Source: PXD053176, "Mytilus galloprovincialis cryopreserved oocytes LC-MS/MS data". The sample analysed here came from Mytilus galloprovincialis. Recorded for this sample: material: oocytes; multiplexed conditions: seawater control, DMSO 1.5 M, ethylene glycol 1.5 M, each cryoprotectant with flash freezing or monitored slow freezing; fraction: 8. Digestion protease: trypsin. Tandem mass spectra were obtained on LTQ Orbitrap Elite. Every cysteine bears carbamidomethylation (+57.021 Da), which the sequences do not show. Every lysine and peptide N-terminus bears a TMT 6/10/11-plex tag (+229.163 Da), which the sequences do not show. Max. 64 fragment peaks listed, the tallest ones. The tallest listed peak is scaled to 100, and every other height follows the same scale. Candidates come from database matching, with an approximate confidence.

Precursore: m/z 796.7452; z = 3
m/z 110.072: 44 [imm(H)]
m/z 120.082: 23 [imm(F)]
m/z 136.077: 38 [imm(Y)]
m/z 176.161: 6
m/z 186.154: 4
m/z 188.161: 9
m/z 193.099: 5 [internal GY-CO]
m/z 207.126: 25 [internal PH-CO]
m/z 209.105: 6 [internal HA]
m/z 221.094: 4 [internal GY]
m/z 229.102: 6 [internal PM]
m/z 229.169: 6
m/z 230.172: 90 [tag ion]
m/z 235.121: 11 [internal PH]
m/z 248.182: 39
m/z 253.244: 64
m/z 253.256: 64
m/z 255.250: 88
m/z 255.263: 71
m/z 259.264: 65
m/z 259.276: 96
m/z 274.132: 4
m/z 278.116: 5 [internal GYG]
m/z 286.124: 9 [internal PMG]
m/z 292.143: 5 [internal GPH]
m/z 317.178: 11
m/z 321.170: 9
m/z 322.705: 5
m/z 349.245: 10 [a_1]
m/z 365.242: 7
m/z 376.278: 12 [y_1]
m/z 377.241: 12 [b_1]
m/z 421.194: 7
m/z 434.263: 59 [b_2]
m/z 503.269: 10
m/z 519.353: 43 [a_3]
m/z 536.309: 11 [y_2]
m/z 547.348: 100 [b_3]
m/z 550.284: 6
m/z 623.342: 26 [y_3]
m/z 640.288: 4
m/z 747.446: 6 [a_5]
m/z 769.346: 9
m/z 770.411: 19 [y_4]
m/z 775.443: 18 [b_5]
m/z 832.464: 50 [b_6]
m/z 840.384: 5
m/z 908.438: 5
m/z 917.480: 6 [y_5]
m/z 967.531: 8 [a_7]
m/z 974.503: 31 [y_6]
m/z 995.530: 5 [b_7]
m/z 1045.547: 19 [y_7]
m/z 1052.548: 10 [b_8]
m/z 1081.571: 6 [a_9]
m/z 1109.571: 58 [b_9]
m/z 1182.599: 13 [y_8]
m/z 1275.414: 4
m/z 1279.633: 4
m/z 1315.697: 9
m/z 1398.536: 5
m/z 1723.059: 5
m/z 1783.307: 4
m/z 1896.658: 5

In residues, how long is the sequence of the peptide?
It has 18 residues.

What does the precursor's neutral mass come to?
The value is 2387.214 Da, the product of (m/z − 1.00728) and 3.

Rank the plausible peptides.
FGIPMGYGGPHAGFFSCK
Assignment confidence: secure
Could also be: none

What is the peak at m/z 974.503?
The ion y_6 accounts for m/z 974.503: the last 6 residues (GFFSCK), charge 1+.